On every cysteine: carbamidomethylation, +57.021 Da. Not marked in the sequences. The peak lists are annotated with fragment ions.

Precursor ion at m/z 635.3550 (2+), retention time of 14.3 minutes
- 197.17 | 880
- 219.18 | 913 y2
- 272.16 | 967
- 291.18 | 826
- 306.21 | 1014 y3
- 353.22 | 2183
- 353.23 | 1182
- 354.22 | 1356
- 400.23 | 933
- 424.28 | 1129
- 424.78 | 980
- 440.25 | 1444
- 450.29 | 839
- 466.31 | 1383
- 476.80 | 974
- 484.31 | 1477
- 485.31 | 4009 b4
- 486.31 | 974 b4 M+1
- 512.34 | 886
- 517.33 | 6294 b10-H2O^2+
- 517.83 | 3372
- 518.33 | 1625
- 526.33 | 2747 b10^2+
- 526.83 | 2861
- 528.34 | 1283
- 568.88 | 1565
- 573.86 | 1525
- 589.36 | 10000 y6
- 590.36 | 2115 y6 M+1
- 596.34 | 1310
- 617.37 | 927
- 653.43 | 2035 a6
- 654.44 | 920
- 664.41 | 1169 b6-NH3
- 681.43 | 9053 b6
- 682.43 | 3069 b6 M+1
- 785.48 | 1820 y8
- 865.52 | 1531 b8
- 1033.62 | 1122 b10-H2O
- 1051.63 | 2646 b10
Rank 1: IKNEPVPSVSIS (good, 90%)
Mods: none | Calculated monoisotopic mass: 1268.6976 Da | Mass error: -1.7 ppm | Bond coverage: 5 of 11 | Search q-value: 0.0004 | Protein: 1-acyl-sn-glycerol-3-phosphate acyltransferase (SLC1, P33333) | Protein's organism: Saccharomyces cerevisiae | Observed mass: 1268.695 Da

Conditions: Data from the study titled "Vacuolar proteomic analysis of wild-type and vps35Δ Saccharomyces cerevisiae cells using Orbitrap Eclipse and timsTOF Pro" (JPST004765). The sample was taken from Saccharomyces cerevisiae. Sample details: strain: BY4741; material: isolated vacuoles; genotype: wild type; time: stationary phase. Proteins were subjected to digestion with trypsin. Fragment tolerance: 0.5 m/z.